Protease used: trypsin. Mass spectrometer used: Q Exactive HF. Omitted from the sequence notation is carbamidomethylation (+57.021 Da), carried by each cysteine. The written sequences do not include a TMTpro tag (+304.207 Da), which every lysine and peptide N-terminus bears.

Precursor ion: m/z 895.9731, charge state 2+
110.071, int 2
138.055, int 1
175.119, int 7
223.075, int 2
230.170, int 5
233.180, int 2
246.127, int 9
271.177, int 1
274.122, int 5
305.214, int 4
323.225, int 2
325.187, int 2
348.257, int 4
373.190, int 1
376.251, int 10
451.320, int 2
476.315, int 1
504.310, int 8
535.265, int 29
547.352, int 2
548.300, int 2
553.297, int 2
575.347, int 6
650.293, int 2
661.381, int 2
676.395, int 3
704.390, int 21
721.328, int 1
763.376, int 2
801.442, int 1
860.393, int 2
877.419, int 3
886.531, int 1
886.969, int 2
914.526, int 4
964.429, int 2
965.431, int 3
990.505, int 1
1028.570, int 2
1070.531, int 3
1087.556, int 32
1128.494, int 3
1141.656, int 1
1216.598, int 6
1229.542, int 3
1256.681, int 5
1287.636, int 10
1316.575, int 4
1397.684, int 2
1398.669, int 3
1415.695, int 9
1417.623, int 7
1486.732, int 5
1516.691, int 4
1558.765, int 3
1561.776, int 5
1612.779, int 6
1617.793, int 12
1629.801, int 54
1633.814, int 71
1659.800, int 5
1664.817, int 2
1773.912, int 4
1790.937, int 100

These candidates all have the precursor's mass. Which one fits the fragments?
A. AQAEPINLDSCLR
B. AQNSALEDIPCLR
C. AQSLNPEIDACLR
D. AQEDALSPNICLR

A, that is, AQAEPINLDSCLR.

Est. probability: 0.99
Ion assignments: 175.119: y1; 535.265: y4; 650.293: y5; 763.376: y6; 877.419: y7; 990.505: y8; 1087.556: y9; 1216.598: y10; 1287.636: y11; 1415.695: y12; 376.251: b1; 504.310: b2; 575.347: b3; 704.390: b4; 801.442: b5; 914.526: b6; 1028.570: b7; 1141.656: b8; 1256.681: b9; 271.177: y2-NH3; 373.190: y6-H2O 2+; 860.393: y7-NH3; 1070.531: y9-NH3; 1397.684: y12-H2O; 1398.669: y12-NH3; 348.257: a1; 476.315: a2; 547.352: a3; 676.395: a4; 886.531: a6; 886.969: p-H2O 2+; 1790.937: p; 325.187: internal PIN; 553.297: internal PINLD; 305.214: whole tag